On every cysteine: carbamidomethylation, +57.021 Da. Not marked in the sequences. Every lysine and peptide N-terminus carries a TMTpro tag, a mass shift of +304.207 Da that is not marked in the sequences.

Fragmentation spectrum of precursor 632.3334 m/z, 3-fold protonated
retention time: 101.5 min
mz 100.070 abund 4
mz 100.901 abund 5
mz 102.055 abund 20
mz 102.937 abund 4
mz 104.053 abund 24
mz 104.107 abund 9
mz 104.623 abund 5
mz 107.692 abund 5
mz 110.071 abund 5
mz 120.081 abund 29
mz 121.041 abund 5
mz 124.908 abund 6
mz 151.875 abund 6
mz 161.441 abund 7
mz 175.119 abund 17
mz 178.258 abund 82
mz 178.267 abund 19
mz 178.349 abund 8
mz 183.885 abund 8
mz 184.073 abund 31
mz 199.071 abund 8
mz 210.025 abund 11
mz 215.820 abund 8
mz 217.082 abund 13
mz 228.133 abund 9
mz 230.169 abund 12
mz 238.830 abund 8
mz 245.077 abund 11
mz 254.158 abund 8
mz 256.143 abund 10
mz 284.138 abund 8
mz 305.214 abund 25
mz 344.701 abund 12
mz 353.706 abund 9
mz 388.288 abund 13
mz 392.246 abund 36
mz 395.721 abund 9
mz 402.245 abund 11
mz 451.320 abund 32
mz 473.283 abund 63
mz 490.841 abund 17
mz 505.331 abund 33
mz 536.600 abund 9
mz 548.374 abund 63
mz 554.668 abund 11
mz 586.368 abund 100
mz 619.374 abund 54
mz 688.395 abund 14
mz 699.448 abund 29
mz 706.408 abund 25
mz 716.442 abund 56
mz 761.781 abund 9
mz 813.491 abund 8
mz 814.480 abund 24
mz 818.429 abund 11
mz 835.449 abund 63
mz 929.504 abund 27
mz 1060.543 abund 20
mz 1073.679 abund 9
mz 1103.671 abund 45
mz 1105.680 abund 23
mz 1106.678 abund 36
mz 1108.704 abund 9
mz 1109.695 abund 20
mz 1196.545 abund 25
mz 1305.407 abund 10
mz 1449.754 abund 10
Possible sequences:
#1 SLNSEMDN[+0.9840]ILANLR: 0.99
Theoretical neutral mass: 1893.9791 Da
Precursor mass error: -0.4 ppm
Explained intensity: 47%
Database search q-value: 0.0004
Protein's organism: Mus musculus
Order taken from the database: N12-L13
Peak identities: [(175.119, "y1"), (402.245, "y3"), (473.283, "y4"), (586.368, "y5"), (699.448, "y6"), (814.480, "y7"), (929.504, "y8"), (1060.543, "y9"), (392.246, "b1"), (505.331, "b2"), (619.374, "b3"), (706.408, "b4"), (835.449, "b5"), (1196.545, "b8"), (688.395, "b4-H2O"), (818.429, "b5-NH3"), (199.071, "SE-H2O internal"), (217.082, "SE internal"), (228.133, "LN internal"), (102.055, "imm(E)"), (104.053, "imm(M)"), (305.214, "intact tag")]

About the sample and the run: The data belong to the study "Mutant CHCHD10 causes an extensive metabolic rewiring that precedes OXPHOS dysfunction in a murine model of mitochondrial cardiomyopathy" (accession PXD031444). The sample was prepared from Mus musculus. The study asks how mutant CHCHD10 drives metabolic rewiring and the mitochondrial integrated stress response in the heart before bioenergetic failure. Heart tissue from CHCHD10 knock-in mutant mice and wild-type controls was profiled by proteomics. Sample conditions: material: heart. The peptides come from proteins digested with trypsin. Fragment spectra were generated by HCD and measured on Orbitrap Fusion Lumos.